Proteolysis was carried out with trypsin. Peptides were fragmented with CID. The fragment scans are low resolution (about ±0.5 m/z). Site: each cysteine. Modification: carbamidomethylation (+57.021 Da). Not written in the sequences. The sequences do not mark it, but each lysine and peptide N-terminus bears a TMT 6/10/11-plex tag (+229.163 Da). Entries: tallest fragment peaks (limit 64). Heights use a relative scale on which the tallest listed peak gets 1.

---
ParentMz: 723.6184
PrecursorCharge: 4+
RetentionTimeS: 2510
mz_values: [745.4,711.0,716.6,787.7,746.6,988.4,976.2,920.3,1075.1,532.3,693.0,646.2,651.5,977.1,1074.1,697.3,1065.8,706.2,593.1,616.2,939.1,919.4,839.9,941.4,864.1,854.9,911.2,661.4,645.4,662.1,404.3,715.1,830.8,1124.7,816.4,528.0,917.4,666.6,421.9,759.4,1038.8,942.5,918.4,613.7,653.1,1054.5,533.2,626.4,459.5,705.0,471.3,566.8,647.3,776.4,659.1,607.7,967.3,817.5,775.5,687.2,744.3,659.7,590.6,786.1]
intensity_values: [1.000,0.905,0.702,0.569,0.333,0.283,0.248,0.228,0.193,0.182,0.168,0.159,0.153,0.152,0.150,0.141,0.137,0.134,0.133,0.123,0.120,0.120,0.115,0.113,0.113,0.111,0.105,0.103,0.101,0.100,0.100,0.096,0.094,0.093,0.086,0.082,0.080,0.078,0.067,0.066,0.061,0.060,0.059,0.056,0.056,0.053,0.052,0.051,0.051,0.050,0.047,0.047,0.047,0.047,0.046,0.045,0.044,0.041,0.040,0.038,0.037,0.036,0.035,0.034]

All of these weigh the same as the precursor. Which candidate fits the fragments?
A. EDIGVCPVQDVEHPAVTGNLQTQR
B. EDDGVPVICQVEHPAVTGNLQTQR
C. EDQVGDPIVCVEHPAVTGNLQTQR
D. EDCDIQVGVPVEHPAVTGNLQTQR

B - EDDGVPVICQVEHPAVTGNLQTQR. How many b and y ions match? 16 for A, 24 for B, 13 for C and 14 for D.

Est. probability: 0.99
Marked peaks:
745.4	b_5
716.6	y_19 3+
988.4	b_16 2+
976.2	y_17 2+
532.3	y_4
646.2	b_4
1074.1	y_19 2+
919.4	y_16 2+
839.9	y_15 2+
941.4	b_7
854.9	b_13 2+
661.4	y_12 2+
645.4	y_5
404.3	y_3
816.4	y_7
917.4	y_8
759.4	y_6
942.5	b_7 M+1
918.4	y_8 M+1
1054.5	b_8
533.2	y_4 M+1
647.3	b_4 M+1
817.5	y_7 M+1
775.5	y_14 2+
786.1	b_12 2+